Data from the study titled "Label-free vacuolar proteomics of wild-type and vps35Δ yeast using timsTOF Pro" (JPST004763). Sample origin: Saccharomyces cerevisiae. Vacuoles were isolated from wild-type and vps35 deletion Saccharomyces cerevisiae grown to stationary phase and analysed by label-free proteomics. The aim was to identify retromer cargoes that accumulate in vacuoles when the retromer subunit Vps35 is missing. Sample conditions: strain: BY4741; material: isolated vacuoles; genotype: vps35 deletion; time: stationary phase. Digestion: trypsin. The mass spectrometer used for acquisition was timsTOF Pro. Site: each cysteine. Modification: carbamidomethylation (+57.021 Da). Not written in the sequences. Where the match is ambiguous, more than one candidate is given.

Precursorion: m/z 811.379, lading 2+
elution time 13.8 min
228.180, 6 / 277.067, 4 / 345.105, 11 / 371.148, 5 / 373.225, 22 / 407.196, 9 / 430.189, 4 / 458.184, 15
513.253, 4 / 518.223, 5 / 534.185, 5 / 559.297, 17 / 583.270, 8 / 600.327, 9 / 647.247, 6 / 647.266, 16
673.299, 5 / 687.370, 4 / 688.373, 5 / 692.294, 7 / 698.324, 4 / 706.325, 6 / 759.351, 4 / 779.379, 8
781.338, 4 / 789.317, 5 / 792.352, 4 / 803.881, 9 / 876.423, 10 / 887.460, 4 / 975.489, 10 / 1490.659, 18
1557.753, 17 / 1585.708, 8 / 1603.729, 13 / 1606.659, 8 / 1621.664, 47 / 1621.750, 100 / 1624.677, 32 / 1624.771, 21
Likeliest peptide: IM[Oxidation]EQEVSTEWPTR (90%)
Modified residues: oxidation on M2; Backbone bonds with an ion: 5 of 12; Protein match: GTPase-activating protein BEM2/IPL2 (BEM2, P39960); Protein's organism: Saccharomyces cerevisiae
Fragment ions: 1621.75 -> p, 373.23 -> y3, 1490.66 -> y12-H2O, 559.30 -> y4, 647.27 -> b5, 876.42 -> y7, 975.49 -> y8, 779.38 -> p-CH4SO 2+, 583.27 -> b5-CH4SO, 518.22 -> b4